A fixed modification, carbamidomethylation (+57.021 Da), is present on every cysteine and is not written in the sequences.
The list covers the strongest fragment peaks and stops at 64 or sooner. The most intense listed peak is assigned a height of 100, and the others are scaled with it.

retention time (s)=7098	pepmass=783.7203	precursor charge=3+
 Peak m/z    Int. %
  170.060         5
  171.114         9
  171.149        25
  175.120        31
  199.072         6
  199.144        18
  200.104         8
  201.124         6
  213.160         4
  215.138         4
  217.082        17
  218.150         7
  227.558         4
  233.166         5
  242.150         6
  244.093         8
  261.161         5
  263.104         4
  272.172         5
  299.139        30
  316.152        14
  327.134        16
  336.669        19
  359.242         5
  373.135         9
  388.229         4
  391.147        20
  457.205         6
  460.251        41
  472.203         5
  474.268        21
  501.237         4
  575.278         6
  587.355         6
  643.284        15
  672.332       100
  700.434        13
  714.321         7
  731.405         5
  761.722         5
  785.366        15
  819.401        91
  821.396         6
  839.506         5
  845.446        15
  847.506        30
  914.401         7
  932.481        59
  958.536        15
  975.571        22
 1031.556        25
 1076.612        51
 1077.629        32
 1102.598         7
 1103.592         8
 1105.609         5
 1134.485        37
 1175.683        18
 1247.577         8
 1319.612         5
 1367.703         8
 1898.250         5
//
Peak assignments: {"y1 +R": 175.120, "y2 +P": 272.172, "y4 +TS": 460.251, "y5 +D": 575.278, "y6 +P": 672.332, "y6++": 336.669, "y7 +F": 819.401, "y8 +I": 932.481, "y9 +V": 1031.556, "y10 +A": 1102.598, "b3 +AGA": 200.104, "b5 +QE": 457.205, "b6 +W": 643.284, "b7 +A": 714.321, "b8 +A": 785.366, "b9 +E": 914.401, "b11 +YG": 1134.485, "b12 +I": 1247.577, "GI internal": 171.114, "DT-H2O internal": 199.072, "VI internal": 213.160, "DT internal": 217.082, "IF-CO internal": 233.166, "GIA internal": 242.150, "IF internal": 261.161, "y10 M+1": 1103.592}
Candidate: AGAQEWAAEYGIAVIFPDTSPR
P(correct): 0.99
Modifications: none | Share of listed intensity explained: 55% | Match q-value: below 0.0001 | From protein: S-formylglutathione hydrolase (fghA, A1AXZ2) | Protein positions: 67-88 | Protein's organism: Paracoccus denitrificans | Residues the ladder does not order: A1-A3, Q4-E5, Y10-G11, T19-S20

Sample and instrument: Sample source (organism): Paracoccus denitrificans PD1222. The study asks how marine Proteobacteria assimilate glyoxylate derived from glycolate, and proposes the β-hydroxyaspartate cycle. The proteome of Paracoccus denitrificans grown on glycolate was compared with growth on succinate, with four replicate cultures per carbon source. Conditions of this sample: strain: PD1222; material: cells; time: mid-exponential phase; extract: SDS lysate, tryptic peptides (SP3). The digesting enzyme was trypsin. The measurements were made on Q Exactive.